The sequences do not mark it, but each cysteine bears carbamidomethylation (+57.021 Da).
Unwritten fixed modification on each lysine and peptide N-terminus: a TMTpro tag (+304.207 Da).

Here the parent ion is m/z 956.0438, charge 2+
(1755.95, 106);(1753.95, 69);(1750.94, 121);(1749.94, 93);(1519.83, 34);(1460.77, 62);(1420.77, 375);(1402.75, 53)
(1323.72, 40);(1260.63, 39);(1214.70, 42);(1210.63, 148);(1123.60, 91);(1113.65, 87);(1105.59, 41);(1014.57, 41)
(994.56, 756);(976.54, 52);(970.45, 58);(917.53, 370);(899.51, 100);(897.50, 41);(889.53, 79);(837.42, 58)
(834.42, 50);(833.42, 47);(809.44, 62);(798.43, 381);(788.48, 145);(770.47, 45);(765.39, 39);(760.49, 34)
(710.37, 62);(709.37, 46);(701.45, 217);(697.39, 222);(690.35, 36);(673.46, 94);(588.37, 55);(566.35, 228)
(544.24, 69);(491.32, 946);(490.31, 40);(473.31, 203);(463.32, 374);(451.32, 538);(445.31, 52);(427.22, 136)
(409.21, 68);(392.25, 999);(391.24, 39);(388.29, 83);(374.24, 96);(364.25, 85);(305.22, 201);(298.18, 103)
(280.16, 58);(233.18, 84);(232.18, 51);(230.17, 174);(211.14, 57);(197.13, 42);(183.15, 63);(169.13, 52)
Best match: SVPLSEPVTMDK
Probability: 0.99
Calculated mass: 1910.0680 Da
Share of listed intensity explained: 83%
Protein match: RNA helicase aquarius (AQR, O60306)
Measured neutral mass: 1910.073 Da
Annotated peaks:
mz,ion
169.13,int. VP-CO
183.15,int. PL-CO
197.13,int. VP
211.14,int. PL
280.16,int. PLS-H2O
298.18,int. PLS
305.22,tag ion
364.25,a1
392.25,b1
427.22,int. PLSE
451.32,y1
463.32,a2
473.31,b2-H2O
491.32,b2
544.24,int. PVTMD
566.35,y2
588.37,b3
673.46,a4
697.39,y3
701.45,b4
760.49,a5
770.47,b5-H2O
788.48,b5
798.43,y4
889.53,a6
897.50,y5
899.51,b6-H2O
917.53,b6
976.54,y6-H2O
994.56,y6
1014.57,b7
1105.59,y7-H2O
1113.65,b8
1123.60,y7
1210.63,y8
1214.70,b9
1323.72,y9
1402.75,y10-H2O
1420.77,y10
1460.77,b11
1519.83,y11

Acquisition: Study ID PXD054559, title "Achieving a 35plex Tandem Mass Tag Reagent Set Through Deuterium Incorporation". The biological material was derived from Homo sapiens. The sample: material: cells. The proteins had been digested by trypsin. Peptides were fragmented with HCD.